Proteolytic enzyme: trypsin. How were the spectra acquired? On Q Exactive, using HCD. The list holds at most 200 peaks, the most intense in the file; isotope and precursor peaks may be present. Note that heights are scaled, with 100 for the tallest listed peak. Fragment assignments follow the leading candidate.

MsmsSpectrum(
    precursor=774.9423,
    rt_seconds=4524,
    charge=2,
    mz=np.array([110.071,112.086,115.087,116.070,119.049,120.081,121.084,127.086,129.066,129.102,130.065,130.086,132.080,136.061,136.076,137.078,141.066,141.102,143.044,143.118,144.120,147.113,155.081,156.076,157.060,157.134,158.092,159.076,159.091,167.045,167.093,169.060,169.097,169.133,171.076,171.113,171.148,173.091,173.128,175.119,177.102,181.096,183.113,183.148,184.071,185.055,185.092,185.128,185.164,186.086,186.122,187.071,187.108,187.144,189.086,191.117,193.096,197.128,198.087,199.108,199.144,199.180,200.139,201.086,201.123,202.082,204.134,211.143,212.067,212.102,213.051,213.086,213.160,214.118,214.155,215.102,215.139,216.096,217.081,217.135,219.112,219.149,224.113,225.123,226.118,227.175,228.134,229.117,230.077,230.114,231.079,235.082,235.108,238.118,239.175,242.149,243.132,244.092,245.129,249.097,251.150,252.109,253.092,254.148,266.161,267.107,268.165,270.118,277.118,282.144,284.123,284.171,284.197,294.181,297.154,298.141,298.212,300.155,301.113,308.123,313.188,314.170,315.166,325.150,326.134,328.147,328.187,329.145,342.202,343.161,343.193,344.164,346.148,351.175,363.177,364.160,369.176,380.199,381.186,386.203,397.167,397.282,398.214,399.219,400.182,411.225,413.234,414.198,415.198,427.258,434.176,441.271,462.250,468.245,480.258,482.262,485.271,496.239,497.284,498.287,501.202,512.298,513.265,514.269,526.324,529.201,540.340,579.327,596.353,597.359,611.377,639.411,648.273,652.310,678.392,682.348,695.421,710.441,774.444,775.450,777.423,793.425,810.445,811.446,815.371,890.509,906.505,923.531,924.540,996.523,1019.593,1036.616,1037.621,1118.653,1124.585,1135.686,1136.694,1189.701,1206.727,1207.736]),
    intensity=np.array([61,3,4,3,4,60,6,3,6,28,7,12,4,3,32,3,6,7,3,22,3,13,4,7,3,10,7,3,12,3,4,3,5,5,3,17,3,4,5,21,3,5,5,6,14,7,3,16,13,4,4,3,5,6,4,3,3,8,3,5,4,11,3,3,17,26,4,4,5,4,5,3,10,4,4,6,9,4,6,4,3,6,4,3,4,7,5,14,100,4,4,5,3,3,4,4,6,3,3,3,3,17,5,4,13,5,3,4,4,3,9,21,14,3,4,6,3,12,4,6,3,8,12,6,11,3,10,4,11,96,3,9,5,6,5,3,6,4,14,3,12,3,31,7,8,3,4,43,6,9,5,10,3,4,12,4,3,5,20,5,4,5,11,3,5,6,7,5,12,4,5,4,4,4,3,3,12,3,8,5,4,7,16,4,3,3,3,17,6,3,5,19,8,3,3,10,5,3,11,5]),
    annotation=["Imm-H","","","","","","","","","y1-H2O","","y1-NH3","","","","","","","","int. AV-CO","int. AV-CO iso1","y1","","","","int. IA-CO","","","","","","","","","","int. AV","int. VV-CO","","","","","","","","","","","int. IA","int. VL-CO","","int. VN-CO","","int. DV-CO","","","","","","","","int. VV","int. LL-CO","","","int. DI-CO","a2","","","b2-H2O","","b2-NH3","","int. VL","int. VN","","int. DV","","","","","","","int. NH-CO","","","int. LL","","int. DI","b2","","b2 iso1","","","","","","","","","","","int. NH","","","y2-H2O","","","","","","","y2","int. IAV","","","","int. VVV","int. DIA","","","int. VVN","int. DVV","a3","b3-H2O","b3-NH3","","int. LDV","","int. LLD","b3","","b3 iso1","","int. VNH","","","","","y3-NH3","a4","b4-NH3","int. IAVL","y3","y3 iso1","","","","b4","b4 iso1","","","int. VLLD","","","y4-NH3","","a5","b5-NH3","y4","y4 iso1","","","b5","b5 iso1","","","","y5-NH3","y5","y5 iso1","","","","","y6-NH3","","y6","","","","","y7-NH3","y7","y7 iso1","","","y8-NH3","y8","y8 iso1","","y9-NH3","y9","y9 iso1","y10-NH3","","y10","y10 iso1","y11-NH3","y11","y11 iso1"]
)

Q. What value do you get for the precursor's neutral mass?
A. First m/z − 1.00728, then × 2: 1547.870 Da.

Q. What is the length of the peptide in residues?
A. It has 14 residues.

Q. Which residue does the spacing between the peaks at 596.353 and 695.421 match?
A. The separation is 99.068, consistent with valine (V) at residue mass 99.068.

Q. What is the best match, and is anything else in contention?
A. NDIAVLLDVVVNHK (firm, 99%)

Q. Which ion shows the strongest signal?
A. m/z 230.077 is assigned as b2, that is, the first 2 residues (ND), charge 1+.

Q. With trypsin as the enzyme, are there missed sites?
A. None.

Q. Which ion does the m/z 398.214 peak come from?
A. At m/z 398.214 the ion is y3, which denotes the last 3 residues (NHK), charge 1+.